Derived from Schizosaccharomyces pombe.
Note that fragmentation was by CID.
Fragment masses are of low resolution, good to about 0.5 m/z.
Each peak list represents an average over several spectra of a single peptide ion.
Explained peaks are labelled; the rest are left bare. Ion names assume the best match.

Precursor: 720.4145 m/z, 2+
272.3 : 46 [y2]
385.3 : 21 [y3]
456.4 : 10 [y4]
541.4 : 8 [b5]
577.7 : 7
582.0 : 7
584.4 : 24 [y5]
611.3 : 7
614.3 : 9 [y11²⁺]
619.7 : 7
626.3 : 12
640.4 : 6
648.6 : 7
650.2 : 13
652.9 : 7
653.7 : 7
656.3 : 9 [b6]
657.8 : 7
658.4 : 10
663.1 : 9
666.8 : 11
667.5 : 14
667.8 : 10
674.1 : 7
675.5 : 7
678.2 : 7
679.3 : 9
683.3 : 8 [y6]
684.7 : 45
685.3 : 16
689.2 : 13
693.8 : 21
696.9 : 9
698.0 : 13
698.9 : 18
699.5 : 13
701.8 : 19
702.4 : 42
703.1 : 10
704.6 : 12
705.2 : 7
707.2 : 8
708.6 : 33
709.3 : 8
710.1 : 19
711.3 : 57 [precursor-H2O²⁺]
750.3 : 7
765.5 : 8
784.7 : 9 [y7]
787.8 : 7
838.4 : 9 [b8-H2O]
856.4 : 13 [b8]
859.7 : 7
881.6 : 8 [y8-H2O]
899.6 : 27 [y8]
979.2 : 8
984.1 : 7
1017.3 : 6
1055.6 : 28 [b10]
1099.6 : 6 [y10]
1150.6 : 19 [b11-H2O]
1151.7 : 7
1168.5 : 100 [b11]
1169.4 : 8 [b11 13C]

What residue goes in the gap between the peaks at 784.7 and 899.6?
Measured gap 114.9 versus residue mass 115.0: a match to aspartate (D).

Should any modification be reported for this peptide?
No, none.

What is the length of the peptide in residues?
13 residues in total.

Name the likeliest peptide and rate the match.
{"IVQSLDTVQAIPR": 0.99}

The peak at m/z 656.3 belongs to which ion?
Assignment for m/z 656.3: b6, i.e. the first 6 residues (IVQSLD), charge 1+.

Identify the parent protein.
UBP9-binding protein bun107 (bun107, Q09731), residues 454 to 466.

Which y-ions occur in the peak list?
y2, y3, y4, y5, y6, y7, y8, y10 and y11.

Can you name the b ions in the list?
b5, b6, b8, b10 and b11.